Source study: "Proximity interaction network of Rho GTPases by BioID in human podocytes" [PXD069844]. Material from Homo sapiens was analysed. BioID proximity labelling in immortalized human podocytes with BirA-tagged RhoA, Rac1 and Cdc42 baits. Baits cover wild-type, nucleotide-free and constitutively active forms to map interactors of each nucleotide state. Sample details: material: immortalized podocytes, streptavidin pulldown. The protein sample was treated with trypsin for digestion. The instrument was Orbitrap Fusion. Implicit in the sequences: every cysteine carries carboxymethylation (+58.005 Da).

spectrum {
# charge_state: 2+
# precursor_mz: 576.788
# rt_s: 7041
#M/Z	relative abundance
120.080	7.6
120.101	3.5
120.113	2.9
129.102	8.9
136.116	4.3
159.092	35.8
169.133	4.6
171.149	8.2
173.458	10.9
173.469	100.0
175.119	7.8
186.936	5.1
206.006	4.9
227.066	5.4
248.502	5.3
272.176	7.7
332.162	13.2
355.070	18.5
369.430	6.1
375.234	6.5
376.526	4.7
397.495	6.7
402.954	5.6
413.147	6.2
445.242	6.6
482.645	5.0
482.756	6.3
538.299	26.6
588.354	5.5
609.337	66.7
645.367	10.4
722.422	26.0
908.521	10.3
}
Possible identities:
  EDWIAYISR (0.99)
PTMs: none | Chemical formula: C53H77N13O16 | Theoretical neutral mass: 1151.5611 Da | Explained intensity: 40% | Bonds covered: 5 of 8 | Source protein: Mitogen-activated protein kinase kinase kinase kinase 4 (MAP4K4, O95819) | Residues whose order the peaks leave open: E1-W3, I7-S8
Assignments: 159.092 imm W, 175.119 y1, 227.066 b2-H2O, 375.234 y3, 413.147 b3-H2O, 538.299 y4, 609.337 y5, 722.422 y6